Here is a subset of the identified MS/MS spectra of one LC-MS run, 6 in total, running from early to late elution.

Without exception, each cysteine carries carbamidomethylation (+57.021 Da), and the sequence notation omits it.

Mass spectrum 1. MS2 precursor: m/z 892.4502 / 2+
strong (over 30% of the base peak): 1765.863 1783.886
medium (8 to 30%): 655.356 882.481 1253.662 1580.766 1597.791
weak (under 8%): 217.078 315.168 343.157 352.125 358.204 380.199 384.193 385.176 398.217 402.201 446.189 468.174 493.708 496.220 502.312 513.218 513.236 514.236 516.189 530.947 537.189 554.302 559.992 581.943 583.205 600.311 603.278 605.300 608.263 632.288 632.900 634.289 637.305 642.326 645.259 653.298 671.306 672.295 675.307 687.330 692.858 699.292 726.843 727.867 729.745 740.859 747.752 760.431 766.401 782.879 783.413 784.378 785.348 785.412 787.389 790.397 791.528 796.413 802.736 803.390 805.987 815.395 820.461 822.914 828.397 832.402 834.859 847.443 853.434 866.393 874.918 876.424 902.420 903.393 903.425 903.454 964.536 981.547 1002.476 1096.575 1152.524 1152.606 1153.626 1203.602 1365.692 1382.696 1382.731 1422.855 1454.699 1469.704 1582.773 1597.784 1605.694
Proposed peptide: SVQSETGNVVQTGVHNK
ID confidence: 0.99
Also possible: none
Cleavages seen: 11 of 16 | Residues the ladder does not order: S1-V2, G7-N8, G13-V14, H15-K17
Fragment matches: [(315.168, "b3"), (384.193, "b4-H2O"), (385.176, "b4-NH3"), (398.217, "y3"), (402.201, "b4"), (446.189, "int(QSET)"), (513.236, "b5-H2O"), (554.302, "y5"), (632.288, "b6"), (655.356, "y6"), (671.306, "b7-H2O"), (672.295, "b7-NH3"), (783.413, "y7"), (785.348, "b8-H2O"), (790.397, "y15-H2O²⁺"), (882.481, "y8"), (902.420, "b9"), (903.425, "b9 isotope"), (964.536, "y9-NH3"), (981.547, "y9"), (1152.606, "y11"), (1253.662, "y12"), (1365.692, "y13-NH3"), (1382.696, "y13"), (1580.766, "y15-NH3"), (1597.791, "y15"), (1783.886, "p")]

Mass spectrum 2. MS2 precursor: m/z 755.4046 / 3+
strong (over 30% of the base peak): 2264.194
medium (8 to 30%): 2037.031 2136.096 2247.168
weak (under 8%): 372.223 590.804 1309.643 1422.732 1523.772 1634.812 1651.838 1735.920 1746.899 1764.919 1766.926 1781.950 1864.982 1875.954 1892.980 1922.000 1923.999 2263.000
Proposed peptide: KVDGGQNLRPDEITQIQPQK
ID confidence: 0.99
Also possible: none
Cleavages seen: 11 of 19 | Residues the ladder does not order: G5-D11, P18-K20
Fragment matches: [(372.223, "y3"), (590.804, "b11²⁺"), (1309.643, "b12"), (1422.732, "b13"), (1523.772, "b14"), (1634.812, "b15-NH3"), (1651.838, "b15"), (1746.899, "b16-H2O"), (1764.919, "b16"), (1864.982, "y16"), (1875.954, "b17-NH3"), (1892.980, "b17"), (1922.000, "y17"), (2037.031, "y18"), (2136.096, "y19"), (2264.194, "p")]

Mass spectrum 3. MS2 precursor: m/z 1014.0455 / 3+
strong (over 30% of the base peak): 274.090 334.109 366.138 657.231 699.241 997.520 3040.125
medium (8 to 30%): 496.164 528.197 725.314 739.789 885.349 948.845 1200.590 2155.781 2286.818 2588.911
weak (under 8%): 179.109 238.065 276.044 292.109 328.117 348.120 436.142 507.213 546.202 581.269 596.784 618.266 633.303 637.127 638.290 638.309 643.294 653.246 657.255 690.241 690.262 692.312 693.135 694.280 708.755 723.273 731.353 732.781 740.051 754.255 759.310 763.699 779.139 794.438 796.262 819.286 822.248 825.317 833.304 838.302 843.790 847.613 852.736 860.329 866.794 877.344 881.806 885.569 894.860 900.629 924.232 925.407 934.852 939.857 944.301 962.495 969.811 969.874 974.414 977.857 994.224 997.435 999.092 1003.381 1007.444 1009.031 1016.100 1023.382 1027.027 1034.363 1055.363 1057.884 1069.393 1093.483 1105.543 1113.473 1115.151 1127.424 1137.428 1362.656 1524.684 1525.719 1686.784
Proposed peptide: RWENCDIQDCTEECMQCSGENYR
ID confidence: 0.90
Also possible: none
Cleavages seen: 9 of 22 | Residues the ladder does not order: R1-I7, Q8-T11, E12-C14, N21-R23
Fragment matches: [(507.213, "y8²⁺"), (581.269, "y4"), (638.290, "y5"), (708.755, "y11-NH3²⁺"), (725.314, "y6"), (739.789, "b11²⁺"), (860.329, "b13-NH3²⁺"), (885.349, "y7"), (939.857, "b14-H2O²⁺"), (948.845, "b14²⁺"), (974.414, "b7"), (1069.393, "b16-H2O²⁺"), (1127.424, "y9-NH3"), (2155.781, "b16"), (2588.911, "b20"), (3040.125, "p")]

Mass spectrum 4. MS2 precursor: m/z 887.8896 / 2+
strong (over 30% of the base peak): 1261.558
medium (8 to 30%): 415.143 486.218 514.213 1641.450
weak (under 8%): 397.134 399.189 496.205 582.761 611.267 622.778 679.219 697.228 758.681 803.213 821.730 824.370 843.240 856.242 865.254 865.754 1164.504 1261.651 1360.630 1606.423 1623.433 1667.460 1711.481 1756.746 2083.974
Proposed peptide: DPSDVPPENENFMQR
ID confidence: 0.90
Also possible: none
Cleavages seen: 4 of 14 | Residues the ladder does not order: D1-D4, P7-N9, E10-R15
Fragment matches: [(397.134, "b4-H2O"), (399.189, "int(PSDV)"), (415.143, "b4"), (486.218, "a5"), (496.205, "b5-H2O"), (514.213, "b5"), (582.761, "y9²⁺"), (611.267, "b6"), (622.778, "y10-NH3²⁺"), (824.370, "y6"), (1164.504, "y9"), (1261.558, "y10"), (1360.630, "y11")]

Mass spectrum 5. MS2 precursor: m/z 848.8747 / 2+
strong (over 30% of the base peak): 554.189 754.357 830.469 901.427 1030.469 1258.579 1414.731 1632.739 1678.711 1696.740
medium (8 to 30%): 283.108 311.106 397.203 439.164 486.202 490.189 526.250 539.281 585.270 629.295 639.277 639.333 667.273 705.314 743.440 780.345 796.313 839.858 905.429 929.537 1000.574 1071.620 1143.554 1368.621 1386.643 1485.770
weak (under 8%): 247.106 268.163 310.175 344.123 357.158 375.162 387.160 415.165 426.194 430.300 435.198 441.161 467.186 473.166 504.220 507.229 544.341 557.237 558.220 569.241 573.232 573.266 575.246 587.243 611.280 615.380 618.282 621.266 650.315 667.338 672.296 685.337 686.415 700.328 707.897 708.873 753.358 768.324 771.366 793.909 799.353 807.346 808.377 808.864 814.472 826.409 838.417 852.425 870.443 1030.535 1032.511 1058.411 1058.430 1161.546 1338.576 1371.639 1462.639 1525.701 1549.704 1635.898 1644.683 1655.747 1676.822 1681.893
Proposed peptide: M[+15.9949]YQDIEFDLESYK
ID confidence: 0.99
Also possible: none
Cleavages seen: 11 of 12 | Residues the ladder does not order: Y12-K13
Fragment matches: [(247.106, "b2-CH4SO"), (283.108, "a2"), (310.175, "y2"), (311.106, "b2"), (375.162, "b3-CH4SO"), (397.203, "y3"), (439.164, "b3"), (490.189, "b4-CH4SO"), (507.229, "y8-NH3²⁺"), (526.250, "y4"), (554.189, "b4"), (639.277, "a5"), (639.333, "y5"), (667.273, "b5"), (754.357, "y6"), (768.324, "a6"), (796.313, "b6"), (839.858, "p-H2O²⁺"), (901.427, "y7"), (1030.469, "y8"), (1058.411, "b8"), (1143.554, "y9"), (1258.579, "y10"), (1368.621, "y11-H2O"), (1386.643, "y11"), (1549.704, "y12"), (1696.740, "p")]

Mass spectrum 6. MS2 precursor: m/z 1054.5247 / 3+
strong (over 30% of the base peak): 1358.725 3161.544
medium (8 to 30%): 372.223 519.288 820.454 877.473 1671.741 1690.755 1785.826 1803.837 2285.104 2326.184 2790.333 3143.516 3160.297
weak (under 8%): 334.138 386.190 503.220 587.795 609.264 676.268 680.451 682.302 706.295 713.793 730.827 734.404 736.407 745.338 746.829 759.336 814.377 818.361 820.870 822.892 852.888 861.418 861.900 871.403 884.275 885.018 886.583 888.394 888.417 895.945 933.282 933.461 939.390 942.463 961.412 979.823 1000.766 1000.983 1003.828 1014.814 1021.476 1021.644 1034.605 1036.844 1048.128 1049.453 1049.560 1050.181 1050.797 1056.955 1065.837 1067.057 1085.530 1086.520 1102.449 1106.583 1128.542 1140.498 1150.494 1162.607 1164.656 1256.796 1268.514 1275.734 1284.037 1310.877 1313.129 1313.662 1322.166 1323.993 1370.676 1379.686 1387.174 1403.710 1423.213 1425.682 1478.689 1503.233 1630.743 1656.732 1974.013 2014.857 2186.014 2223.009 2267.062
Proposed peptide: GVYSNSDISEAHVTETLPVGEVGSTLFPQK
ID confidence: 0.90
Also possible: none
Cleavages seen: 11 of 29 | Residues the ladder does not order: G1-V2, Y3-I8, S9-T14, E15-T16, P18-V19, G20-E21, S24-L26, P28-K30
Fragment matches: [(372.223, "y3"), (503.220, "b5-H2O"), (519.288, "y4"), (730.827, "b14²⁺"), (736.407, "y14²⁺"), (818.361, "b8-H2O"), (820.454, "y7"), (877.473, "y8"), (1162.607, "y11"), (1313.129, "b26-H2O²⁺"), (1358.725, "y13"), (1503.233, "y28²⁺"), (1690.755, "b16"), (1785.826, "b17-H2O"), (1803.837, "b17"), (2186.014, "b21"), (2267.062, "b22-H2O"), (2285.104, "b22"), (2326.184, "y22"), (2790.333, "b27"), (3161.544, "p")]

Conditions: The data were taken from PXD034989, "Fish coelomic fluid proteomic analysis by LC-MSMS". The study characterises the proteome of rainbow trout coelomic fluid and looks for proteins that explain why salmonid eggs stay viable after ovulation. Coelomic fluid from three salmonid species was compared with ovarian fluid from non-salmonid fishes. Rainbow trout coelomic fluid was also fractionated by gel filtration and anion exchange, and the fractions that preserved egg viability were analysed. Peptides were produced with trypsin as the protease. Instrument: timsTOF Pro.